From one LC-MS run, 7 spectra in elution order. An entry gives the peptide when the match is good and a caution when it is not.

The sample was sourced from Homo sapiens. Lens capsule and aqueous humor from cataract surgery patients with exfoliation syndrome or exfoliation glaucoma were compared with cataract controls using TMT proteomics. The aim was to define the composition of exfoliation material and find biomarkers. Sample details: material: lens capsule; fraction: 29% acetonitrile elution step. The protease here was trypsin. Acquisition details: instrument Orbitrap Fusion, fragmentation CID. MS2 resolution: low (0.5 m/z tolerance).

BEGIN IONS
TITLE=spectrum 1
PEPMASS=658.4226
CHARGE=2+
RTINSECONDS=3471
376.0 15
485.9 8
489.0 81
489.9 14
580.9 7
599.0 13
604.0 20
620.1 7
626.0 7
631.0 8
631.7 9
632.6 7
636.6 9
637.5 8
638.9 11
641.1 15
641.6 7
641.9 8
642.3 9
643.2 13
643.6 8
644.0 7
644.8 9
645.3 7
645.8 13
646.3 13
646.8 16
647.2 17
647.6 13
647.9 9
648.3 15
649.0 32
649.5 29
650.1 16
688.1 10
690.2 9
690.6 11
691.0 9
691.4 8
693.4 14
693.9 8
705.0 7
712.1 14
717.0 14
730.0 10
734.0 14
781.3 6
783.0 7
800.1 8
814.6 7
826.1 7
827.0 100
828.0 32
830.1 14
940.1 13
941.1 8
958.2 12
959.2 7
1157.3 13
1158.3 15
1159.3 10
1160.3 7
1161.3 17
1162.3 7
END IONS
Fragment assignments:
ion	m/z
y1 +K(tmt)	376.0
y2 +I	489.0
y3 +D	604.0
y4 +L	717.0
y5 +L	830.1
y6 +Q	958.2
b2 +(tmt)-QQ	485.9
b3 +L	599.0
b4 +L	712.1
b5 +D	827.0
b6 +I	940.1
b3-18	580.9
precursor-18^2	649.0
y2 iso1	489.9
b5 iso1	828.0
b6 iso1	941.1
y6 iso1	959.2
Proposed sequence: (tmt)-QQLLDIK(tmt) (0.95)
Mass error: +2.3 ppm
Cleavages seen: 6 of 6
Source protein: Keratin, type I cytoskeletal 10 (KRT10, P13645)
Stretches of unproven order: none

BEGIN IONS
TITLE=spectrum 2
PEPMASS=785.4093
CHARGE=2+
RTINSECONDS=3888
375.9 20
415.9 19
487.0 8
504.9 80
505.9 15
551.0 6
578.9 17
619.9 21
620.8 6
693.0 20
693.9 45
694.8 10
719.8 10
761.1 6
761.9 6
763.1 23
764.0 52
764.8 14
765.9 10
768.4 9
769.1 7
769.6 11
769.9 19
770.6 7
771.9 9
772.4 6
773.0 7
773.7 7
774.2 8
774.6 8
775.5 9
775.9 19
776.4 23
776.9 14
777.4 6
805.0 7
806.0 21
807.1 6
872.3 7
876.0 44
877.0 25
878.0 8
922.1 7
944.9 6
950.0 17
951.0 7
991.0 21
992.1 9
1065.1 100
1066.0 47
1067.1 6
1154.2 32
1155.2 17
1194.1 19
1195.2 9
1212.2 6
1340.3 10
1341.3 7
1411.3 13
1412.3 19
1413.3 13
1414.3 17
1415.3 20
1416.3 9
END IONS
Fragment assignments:
ion	m/z
y1 +K(tmt)	375.9
y2 +E	504.9
y3 +N(deam)	619.9
y4 +W	806.0
y6 +NA	991.0
y7 +Y	1154.2
b1 +(tmt)-W	415.9
b2 +Y	578.9
b3 +N	693.0
b4 +A	764.0
b5 +W	950.0
b6 +N(deam)	1065.1
b7 +E	1194.1
a2	551.0
a5	922.1
precursor-18^2	775.9
y2 iso1	505.9
y3 iso1	620.8
b4 iso1	764.8
y4 iso1	807.1
b5 iso1	951.0
y6 iso1	992.1
b6 iso1	1066.0
y7 iso1	1155.2
b7 iso1	1195.2
Proposed sequence: (tmt)-WYNAWN(deam)EK(tmt) (0.99)
Mass error: +0.7 ppm
Cleavages seen: 7 of 7
Source protein: C-X-C motif chemokine 14 (CXCL14, O95715)
Stretches of unproven order: none

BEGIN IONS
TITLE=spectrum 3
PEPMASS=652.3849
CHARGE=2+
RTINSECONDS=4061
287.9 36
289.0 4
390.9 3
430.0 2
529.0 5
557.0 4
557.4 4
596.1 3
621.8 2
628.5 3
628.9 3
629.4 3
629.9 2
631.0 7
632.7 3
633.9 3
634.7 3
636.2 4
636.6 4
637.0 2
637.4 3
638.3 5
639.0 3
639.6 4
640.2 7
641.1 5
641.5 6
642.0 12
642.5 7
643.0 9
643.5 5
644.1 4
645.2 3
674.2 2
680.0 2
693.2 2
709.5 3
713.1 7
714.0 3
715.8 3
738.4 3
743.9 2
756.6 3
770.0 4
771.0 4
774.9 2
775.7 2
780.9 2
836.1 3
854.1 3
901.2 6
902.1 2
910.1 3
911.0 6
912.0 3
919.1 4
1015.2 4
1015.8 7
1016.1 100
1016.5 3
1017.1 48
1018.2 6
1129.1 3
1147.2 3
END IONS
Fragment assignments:
ion	m/z
y2 +LR	287.9
b2 +(tmt)-SL	430.0
b3 +V	529.0
b4 +L	642.0
b5 +A	713.1
b6 +G	770.0
b7 +M	901.2
b8 +N(deam)	1016.1
b5 iso1	714.0
b7 iso1	902.1
Proposed sequence: (tmt)-SLVLAGMN(deam)LR (0.90)
Mass error: +1.5 ppm
Cleavages seen: 7 of 9
Source protein: Leucine-rich repeat neuronal protein 2 (LRRN2, O75325)
Stretches of unproven order: S1-L2, L9-R10

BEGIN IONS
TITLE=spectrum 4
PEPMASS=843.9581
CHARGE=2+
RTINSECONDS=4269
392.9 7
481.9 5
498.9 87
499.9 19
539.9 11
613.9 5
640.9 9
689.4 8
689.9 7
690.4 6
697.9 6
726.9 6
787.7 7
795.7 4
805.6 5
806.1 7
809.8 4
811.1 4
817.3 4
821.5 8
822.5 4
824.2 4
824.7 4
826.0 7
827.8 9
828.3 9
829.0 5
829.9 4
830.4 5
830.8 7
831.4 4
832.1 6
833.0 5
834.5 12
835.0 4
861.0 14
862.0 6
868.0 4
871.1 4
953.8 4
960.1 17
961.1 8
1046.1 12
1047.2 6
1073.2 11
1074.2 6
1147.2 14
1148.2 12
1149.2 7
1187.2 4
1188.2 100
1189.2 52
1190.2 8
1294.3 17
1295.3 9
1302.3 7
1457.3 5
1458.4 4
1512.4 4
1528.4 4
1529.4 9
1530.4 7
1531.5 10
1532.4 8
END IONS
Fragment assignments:
ion	m/z
y5	498.9
y6 +N(deam)	613.9
y10	1046.1
y11 +T	1147.2
y12 +F	1294.3
b1 +(tmt)-Y	392.9
b2 +F	539.9
b3 +T	640.9
b4 +G	697.9
b5 +Y	861.0
b6 +V	960.1
b7 +I	1073.2
b8 +N(deam)	1188.2
b10 +GG	1302.3
b12 +PI	1512.4
y5-17	481.9
precursor-18^2	834.5
y5 iso1	499.9
b5 iso1	862.0
b6 iso1	961.1
y10 iso1	1047.2
b7 iso1	1074.2
y11 iso1	1148.2
b8 iso1	1189.2
y12 iso1	1295.3
Proposed sequence: (tmt)-YFTGYVIN(deam)GGPIR (0.99)
Mass error: +2.2 ppm
Cleavages seen: 10 of 12
Source protein: Beta-1,3-galactosyltransferase 1 (B3GALT1, Q9Y5Z6)
Stretches of unproven order: P11-I12

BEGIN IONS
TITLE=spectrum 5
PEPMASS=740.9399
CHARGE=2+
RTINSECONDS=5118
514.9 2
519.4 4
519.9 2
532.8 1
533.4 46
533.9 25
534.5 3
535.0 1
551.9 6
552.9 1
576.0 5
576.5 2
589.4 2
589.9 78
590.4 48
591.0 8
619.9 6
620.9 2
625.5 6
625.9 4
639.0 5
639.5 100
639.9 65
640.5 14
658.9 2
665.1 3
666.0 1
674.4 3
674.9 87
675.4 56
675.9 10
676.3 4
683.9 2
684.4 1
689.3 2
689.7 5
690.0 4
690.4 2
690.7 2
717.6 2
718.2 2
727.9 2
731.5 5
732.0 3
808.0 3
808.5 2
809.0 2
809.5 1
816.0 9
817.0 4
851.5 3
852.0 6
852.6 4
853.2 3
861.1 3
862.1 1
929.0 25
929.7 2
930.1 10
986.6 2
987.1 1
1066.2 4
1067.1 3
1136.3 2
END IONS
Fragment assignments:
ion	m/z
y5	551.9
y6 +L	665.1
y8 +PV	861.1
b3 +(tmt)-DFQ	619.9
b5 +PV	816.0
b6 +L	929.0
b7 +H	1066.2
b7^2	533.4
b8^2 +L	589.9
b9^2 +V	639.5
b10^2 +A	674.9
y5 iso1	552.9
b3 iso1	620.9
y6 iso1	666.0
b5 iso1	817.0
y8 iso1	862.1
b7 iso1	1067.1
Proposed sequence: (tmt)-DFQPVLHLVAL (0.90)
Mass error: +0.0 ppm
Cleavages seen: 7 of 10
Source protein: Collagen alpha-1(XVIII) chain (COL18A1, P39060)
Stretches of unproven order: D1-Q3, P4-V5

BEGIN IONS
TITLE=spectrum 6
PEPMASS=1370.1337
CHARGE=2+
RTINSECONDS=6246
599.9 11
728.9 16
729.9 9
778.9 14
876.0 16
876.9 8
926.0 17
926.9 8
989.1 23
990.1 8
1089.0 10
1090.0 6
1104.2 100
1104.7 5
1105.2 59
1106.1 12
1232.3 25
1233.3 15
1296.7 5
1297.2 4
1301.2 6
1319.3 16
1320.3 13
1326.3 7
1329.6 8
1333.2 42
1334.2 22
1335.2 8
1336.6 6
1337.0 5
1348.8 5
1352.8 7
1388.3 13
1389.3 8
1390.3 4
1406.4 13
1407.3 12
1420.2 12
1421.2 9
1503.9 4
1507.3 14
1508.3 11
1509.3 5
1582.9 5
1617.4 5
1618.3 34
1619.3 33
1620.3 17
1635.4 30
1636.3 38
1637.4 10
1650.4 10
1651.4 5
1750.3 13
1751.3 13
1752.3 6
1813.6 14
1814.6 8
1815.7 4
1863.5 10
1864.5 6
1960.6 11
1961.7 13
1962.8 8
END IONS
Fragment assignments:
ion	m/z
y6	778.9
y7 +F	926.0
y8 +Y	1089.0
y10 +PF	1333.2
y11 +S	1420.2
y12 +S	1507.3
y13 +Q	1635.4
y14 +N(deam)	1750.3
y15 +L	1863.5
b3 +(tmt)-QLE	599.9
b4 +E	728.9
b5 +F	876.0
b6 +L	989.1
b7 +N(deam)	1104.2
b8 +Q	1232.3
b9 +S	1319.3
b10 +S	1406.4
b12 +PF	1650.4
b13 +Y	1813.6
b14 +F	1960.6
y13-18	1617.4
y13-17	1618.3
b9-18	1301.2
b10-18	1388.3
b4 iso1	729.9
b5 iso1	876.9
y7 iso1	926.9
b6 iso1	990.1
y8 iso1	1090.0
b8 iso1	1233.3
b9 iso1	1320.3
y10 iso1	1334.2
b10 iso1	1407.3
y11 iso1	1421.2
y12 iso1	1508.3
y13-17 iso1	1619.3
b12 iso1	1651.4
y14 iso1	1751.3
b13 iso1	1814.6
y15 iso1	1864.5
b14 iso1	1961.7
Proposed sequence: (tmt)-QLEEFLN(deam)QSSPFYFWMN(deam)GDR (0.95)
Mass error: +0.1 ppm
Cleavages seen: 11 of 19
Source protein: Clusterin (CLU, P10909)
Stretches of unproven order: Q1-E3, P11-F12, W15-R20

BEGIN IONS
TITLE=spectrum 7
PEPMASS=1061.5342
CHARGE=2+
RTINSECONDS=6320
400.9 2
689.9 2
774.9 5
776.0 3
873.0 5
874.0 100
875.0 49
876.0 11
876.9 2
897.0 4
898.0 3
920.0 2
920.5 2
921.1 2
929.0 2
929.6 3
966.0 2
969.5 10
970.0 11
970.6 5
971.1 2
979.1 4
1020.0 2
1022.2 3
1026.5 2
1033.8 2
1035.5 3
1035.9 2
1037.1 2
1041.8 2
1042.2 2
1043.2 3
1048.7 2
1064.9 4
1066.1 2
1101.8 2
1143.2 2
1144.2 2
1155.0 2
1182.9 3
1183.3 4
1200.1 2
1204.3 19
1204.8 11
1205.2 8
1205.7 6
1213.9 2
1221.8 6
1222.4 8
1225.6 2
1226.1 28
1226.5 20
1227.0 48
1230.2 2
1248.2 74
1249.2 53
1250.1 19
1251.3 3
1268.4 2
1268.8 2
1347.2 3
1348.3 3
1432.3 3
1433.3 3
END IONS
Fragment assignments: -
Proposed sequence: no confident match